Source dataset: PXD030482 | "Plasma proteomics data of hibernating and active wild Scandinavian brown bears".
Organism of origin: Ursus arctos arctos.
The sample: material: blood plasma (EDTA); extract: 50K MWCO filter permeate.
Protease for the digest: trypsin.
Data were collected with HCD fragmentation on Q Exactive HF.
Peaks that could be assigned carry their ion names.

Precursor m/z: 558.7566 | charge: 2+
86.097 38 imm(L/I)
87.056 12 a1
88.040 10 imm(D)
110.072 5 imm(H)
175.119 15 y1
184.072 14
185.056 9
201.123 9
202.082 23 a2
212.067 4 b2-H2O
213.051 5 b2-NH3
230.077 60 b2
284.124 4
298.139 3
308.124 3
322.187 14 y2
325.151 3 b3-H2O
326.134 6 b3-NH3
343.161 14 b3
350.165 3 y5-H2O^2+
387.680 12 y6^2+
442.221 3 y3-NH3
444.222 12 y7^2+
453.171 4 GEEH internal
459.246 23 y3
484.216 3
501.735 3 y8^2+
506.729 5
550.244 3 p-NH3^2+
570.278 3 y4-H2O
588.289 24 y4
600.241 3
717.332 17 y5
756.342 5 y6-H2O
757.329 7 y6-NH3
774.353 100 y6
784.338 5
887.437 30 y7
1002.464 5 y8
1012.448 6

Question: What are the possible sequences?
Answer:
* NDLGEEHFR: confident